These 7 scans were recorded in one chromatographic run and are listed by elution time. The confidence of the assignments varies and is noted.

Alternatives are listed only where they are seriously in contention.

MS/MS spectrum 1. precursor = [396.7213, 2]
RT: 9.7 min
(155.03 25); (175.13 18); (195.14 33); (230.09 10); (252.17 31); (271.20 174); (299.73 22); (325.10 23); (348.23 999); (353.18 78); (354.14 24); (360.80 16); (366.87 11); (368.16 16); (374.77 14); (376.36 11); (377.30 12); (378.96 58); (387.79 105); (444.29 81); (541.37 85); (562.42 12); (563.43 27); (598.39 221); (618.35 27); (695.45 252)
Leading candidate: unknown

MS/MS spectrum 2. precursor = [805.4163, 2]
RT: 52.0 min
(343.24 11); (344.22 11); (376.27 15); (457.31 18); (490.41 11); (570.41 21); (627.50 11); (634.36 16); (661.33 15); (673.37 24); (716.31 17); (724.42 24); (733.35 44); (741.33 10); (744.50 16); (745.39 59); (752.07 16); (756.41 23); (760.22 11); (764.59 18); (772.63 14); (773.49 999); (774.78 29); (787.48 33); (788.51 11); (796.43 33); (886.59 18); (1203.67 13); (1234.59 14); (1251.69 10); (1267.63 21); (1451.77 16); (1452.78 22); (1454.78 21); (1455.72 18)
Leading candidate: [+229.1629]-LGPGC[+57.0215]GM[+15.9949]MAGGK[+229.1629]
P(correct): 45%
Next best: [+229.1629]-LGPGC[+57.0215]GMM[+15.9949]AGGK[+229.1629] - 45%
Too few site-determining ions to place the modification firmly.
Assigned peaks under the best match:
376.27 y1
1267.63 y11
1234.59 b11
796.43 parent-H2O++

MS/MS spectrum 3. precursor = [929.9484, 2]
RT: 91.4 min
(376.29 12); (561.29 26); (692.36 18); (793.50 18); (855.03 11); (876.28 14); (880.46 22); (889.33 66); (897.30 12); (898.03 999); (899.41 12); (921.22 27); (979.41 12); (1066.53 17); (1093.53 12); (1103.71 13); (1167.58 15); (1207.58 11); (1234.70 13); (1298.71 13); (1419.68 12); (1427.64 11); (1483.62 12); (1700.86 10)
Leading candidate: [+229.1629]-AMEMTWNNM[+15.9949]EK[+229.1629]
P(correct): 90%
Assigned peaks:
376.29 y1
880.46 y5
561.29 b3
692.36 b4
1093.53 b7
1207.58 b8
1483.62 b10
921.22 parent-H2O++

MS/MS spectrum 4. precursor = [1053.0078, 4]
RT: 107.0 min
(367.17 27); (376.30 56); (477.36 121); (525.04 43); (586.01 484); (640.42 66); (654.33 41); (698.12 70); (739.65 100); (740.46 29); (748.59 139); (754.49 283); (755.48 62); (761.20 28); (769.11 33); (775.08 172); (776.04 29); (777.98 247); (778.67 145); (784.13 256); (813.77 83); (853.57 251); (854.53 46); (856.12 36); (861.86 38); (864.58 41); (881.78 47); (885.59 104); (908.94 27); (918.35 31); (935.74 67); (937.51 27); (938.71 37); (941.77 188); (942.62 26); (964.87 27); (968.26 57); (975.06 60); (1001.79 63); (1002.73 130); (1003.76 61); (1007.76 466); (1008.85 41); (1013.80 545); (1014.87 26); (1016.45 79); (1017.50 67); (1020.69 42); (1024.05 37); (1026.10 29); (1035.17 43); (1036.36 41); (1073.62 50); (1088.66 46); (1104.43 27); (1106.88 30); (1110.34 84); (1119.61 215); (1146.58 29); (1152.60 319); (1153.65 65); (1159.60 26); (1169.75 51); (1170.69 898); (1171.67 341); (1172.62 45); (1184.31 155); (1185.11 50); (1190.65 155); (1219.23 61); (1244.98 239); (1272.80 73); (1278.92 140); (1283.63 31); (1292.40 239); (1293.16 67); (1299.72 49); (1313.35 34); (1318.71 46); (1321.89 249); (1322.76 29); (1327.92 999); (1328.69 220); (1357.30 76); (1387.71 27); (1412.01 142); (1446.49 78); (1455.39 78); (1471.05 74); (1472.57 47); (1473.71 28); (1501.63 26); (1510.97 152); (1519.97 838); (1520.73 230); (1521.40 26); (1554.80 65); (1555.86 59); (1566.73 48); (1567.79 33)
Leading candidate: no reliable match

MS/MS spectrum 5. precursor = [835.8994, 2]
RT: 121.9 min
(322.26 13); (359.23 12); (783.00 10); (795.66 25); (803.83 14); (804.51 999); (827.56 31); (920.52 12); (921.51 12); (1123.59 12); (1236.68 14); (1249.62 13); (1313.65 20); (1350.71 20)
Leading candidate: [+229.1629]-EGPMFEAM[+15.9949]IMNR
P(correct): 30%
Next best: [+229.1629]-EGPMFEAMIM[+15.9949]NR - 25%
Too few site-determining ions to place the modification firmly.
Assigned peaks under the best match:
359.23 b1
920.52 b6

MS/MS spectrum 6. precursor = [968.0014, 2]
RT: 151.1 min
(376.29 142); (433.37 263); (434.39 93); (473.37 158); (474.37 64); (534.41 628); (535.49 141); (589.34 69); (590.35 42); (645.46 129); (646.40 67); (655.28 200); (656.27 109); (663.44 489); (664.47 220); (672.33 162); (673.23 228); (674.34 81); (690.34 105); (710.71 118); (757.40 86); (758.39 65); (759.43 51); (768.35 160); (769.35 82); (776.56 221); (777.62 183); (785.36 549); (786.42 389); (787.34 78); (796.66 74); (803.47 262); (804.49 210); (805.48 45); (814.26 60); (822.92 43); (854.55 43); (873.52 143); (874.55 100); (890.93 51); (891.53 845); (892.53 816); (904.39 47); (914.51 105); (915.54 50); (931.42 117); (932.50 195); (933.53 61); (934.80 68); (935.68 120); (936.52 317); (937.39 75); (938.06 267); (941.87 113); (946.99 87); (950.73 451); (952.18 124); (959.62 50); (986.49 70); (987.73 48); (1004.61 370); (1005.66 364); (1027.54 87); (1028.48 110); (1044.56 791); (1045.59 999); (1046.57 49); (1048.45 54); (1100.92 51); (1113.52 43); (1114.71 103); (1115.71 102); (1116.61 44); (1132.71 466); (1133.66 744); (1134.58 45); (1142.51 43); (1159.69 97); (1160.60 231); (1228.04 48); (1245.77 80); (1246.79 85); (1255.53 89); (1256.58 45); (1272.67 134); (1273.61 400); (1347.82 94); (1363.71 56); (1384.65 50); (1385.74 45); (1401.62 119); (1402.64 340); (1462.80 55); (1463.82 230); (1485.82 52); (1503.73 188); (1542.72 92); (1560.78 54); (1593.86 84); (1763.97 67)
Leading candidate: unidentified

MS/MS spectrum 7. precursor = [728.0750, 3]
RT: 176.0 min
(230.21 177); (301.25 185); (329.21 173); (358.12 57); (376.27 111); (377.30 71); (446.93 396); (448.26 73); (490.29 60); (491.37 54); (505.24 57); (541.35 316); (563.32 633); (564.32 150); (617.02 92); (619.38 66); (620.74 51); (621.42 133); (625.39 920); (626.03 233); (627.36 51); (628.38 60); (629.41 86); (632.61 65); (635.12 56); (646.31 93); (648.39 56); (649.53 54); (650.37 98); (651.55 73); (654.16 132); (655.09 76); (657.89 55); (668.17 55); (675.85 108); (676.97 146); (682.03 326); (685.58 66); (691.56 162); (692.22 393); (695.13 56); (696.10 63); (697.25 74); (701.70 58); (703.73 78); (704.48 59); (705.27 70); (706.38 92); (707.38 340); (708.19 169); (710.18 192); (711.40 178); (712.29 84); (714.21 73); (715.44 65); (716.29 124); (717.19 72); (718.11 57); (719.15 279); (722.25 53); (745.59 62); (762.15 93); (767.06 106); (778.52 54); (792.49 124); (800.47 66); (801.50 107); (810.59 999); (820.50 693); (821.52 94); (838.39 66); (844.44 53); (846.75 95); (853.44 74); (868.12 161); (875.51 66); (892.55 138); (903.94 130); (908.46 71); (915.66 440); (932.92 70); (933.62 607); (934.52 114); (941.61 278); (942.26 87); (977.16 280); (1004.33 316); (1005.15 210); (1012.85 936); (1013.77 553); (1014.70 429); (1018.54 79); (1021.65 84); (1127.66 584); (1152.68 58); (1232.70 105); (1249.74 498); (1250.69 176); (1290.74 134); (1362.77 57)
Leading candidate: no confident match

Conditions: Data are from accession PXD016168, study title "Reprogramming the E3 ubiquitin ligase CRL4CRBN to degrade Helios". The sample was obtained from Homo sapiens. Recorded for this sample: run type: fraction series; strain: Jurkat; material: cells; health: T-cell acute lymphoblastic leukemia cell line; time: 4 hours; tmt channels: vehicle (DMSO) x3, ALV1 1 µM, ALV2 1 µM; fraction: 24. Enzyme: trypsin. The instrument in this experiment was Orbitrap Fusion Lumos; ions were fragmented by CID. Fragments were measured at unit resolution, so match them within 0.5 m/z.